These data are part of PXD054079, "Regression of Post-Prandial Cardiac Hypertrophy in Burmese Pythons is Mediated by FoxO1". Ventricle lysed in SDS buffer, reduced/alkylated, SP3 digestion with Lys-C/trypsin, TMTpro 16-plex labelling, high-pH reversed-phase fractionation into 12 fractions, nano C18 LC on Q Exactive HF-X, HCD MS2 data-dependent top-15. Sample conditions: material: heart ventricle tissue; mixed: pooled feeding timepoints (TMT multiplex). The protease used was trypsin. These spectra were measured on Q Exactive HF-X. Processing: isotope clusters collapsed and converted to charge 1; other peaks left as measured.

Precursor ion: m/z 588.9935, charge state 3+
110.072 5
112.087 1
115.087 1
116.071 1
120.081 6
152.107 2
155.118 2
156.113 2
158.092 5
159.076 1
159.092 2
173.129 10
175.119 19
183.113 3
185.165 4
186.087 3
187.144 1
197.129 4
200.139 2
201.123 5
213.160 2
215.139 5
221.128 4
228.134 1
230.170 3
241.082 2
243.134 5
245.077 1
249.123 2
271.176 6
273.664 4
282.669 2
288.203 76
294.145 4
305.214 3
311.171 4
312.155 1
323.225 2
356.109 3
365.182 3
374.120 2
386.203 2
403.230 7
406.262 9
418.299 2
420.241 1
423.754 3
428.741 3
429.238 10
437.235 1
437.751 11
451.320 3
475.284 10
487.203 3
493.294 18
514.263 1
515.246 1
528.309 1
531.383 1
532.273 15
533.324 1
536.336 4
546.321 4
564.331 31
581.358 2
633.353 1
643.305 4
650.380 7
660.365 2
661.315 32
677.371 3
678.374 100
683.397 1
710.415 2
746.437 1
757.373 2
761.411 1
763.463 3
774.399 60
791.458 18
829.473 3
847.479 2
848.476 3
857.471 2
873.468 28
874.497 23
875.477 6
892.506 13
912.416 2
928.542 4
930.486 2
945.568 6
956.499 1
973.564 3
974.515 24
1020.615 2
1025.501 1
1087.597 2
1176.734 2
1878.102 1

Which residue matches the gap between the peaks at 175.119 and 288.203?
Measured gap 113.084 versus residue mass 113.084: a match to leucine or isoleucine (L/I).

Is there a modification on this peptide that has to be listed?
Yes (a TMTpro tag on the N-terminus).

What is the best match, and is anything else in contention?
[TMTpro]-TSANLTVLEEDLR - 99%

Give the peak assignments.
y1: 175.119
y2: 288.203
y3: 403.230
y4: 532.273
y5: 661.315
y6: 774.399
y7: 873.468
y7^2: 437.235
y8: 974.515
y9: 1087.597
b1: 406.262
b2: 493.294
b3: 564.331
b4: 678.374
b5: 791.458
b6: 892.506
y1-NH3: 158.092
y2-NH3: 271.176
y3-NH3: 386.203
y4-H2O: 514.263
y4-NH3: 515.246
y5-H2O: 643.305
y6-NH3: 757.373
y8-H2O: 956.499
b2-H2O: 475.284
b3-H2O: 546.321
b4-H2O: 660.365
b6-H2O: 874.497
b6-NH3: 875.477
b7-H2O: 973.564
a3: 536.336
a4: 650.380
a5: 763.463
internal SA: 159.076
internal TV-CO: 173.129
internal TV-H2O: 183.113
internal VL-CO: 185.165
internal AN: 186.087
internal LT-CO: 187.144
internal LT-H2O: 197.129
internal NL-CO: 200.139
internal TV: 201.123
internal VL: 213.160
internal LT: 215.139
internal NL: 228.134
internal LE: 243.134
internal ED: 245.077
internal EED-H2O: 356.109
internal EED: 374.120
internal LEED: 487.203
imm. R-NH3: 112.087
whole tag: 305.214

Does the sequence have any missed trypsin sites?
No.

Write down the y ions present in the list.
y1, y2, y3, y4, y5, y6, y7, y8 and y9.